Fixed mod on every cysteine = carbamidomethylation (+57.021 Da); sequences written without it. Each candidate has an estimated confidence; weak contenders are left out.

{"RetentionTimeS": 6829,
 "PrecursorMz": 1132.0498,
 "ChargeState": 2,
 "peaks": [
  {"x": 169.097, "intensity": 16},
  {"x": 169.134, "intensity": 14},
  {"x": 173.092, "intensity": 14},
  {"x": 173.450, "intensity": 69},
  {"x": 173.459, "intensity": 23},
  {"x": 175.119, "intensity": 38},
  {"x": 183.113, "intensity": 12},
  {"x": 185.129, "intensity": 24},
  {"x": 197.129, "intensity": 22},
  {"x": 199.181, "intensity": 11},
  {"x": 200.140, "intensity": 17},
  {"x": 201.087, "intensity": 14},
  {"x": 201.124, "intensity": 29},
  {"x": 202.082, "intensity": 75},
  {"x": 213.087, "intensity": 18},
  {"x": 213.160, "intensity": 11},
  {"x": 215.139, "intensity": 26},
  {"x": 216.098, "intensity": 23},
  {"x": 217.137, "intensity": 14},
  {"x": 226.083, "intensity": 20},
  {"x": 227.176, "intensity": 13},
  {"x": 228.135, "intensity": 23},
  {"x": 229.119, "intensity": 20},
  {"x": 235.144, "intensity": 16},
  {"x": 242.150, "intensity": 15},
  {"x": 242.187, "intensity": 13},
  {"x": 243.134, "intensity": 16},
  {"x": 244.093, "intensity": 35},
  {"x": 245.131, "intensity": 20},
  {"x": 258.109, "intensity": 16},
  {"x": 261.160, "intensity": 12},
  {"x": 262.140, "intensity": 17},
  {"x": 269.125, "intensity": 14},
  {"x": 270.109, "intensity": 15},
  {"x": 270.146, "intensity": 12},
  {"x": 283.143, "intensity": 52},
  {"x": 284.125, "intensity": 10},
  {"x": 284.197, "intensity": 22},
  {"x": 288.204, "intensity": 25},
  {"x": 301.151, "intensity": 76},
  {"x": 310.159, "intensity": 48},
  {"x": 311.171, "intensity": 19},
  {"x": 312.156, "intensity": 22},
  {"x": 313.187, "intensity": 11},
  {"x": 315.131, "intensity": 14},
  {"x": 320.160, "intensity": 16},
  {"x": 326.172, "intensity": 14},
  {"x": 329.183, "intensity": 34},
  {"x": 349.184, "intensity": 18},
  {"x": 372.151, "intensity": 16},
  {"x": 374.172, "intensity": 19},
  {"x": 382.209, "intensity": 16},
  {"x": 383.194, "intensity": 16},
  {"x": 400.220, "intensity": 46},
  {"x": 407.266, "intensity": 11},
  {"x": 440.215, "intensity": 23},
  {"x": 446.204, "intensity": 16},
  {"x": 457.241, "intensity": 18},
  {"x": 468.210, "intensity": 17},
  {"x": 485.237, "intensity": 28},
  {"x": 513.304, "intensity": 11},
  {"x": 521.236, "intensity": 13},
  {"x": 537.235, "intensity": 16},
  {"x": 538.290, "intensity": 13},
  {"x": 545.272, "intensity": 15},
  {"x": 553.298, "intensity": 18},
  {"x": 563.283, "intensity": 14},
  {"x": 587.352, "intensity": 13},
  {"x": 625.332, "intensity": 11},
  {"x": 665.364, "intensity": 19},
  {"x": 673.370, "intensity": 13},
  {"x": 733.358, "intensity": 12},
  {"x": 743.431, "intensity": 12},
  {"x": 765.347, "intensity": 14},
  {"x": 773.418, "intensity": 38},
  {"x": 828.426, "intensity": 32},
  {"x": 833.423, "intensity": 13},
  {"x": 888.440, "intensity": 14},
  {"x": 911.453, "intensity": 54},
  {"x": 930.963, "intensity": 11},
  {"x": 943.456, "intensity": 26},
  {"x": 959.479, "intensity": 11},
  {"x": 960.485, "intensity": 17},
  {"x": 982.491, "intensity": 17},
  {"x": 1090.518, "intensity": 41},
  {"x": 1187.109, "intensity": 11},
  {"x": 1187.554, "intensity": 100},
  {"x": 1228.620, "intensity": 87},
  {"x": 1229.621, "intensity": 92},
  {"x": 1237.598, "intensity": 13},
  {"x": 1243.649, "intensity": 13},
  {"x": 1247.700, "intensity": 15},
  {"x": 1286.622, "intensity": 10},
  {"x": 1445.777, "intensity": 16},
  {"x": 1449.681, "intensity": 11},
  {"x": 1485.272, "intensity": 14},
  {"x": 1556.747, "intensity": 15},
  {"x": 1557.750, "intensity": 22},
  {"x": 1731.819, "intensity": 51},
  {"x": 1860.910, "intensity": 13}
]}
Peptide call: SNVVYVGTNAEFAPFEYLDK
Estimated probability: 0.90
Could also be: none close
Elemental formula: C105H151N23O33; Monoisotopic mass: 2262.0845 Da; Error: +0.3 ppm; Bonds covered: 8 of 19; From protein: ABC transporter, substrate-binding protein, family 3 (cjaC, D5RDT5); Protein positions: 25-44; Taxon: Fusobacterium nucleatum; Neutral mass: 2262.085 Da; Residues whose order the peaks leave open: S1-N2, V6-F12, P14-E16, Y17-L18, D19-K20
Peak assignments:
* 262.140 = y_2
* 538.290 = y_4
* 911.453 = y_7
* 982.491 = y_8
* 202.082 = b_2
* 301.151 = b_3
* 400.220 = b_4
* 563.283 = b_5
* 283.143 = b_3-18
* 284.125 = b_3-17
* 382.209 = b_4-18
* 383.194 = b_4-17
* 545.272 = b_5-18

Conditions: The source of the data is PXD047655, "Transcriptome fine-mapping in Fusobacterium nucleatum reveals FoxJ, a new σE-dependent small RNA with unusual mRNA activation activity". Source organism: Fusobacterium nucleatum subsp. nucleatum ATCC 23726. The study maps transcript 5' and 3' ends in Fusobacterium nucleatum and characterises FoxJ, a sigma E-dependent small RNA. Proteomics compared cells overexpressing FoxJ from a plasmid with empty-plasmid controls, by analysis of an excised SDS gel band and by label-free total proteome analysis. Conditions of this sample: strain: ATCC 23726; material: cells; genome: NZ_CP028109.1. Peptides were produced with trypsin as the protease. MS instrument: Orbitrap Fusion | fragmentation: HCD.